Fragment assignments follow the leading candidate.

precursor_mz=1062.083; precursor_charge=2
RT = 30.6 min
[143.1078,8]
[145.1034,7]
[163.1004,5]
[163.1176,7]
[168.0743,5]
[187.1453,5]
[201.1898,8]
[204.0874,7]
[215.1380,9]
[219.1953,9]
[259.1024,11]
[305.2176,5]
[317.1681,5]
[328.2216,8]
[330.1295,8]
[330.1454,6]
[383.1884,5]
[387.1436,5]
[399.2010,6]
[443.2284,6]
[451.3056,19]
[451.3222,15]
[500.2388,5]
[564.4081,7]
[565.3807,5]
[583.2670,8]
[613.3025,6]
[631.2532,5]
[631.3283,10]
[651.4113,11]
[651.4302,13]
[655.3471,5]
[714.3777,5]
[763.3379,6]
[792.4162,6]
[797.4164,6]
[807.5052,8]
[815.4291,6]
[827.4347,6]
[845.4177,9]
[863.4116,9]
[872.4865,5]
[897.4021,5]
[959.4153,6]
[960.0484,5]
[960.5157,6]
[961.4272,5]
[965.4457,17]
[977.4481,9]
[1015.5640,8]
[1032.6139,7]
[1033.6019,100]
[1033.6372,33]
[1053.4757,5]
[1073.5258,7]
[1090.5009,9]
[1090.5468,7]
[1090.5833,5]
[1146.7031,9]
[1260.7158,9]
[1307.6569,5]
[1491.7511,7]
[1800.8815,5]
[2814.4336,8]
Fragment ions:
451.3222 y1
564.4081 y2
651.4302 y3
1033.6019 y7
1146.7031 y8
215.1380 b2
328.2216 b3
631.3283 b6
863.4116 b8
977.4481 b9
1090.5468 b10
714.3777 b7-H2O
845.4177 b8-H2O
1073.5258 b10-NH3
187.1453 a2
383.1884 internal PEGV
Interpretation: TILSSETMNIPEGVSIK[+304.2054]
Certainty: 99%
Monoisotopic mass: 2122.1498 Da
Intensity explained: 39%
Bond coverage: 9 of 16
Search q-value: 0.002
Order not fixed by the main ion series: T1-I2, S4-E6, T7-M8, P11-V14

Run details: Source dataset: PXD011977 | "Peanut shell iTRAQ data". Sample: Arachis hypogaea. Sample conditions: run type: fraction series; material: shell; extract: high-pH reversed-phase peptide fraction; itraq channels: mixed treatment conditions. Cleavage enzyme: trypsin. Which instrument? TripleTOF 5600.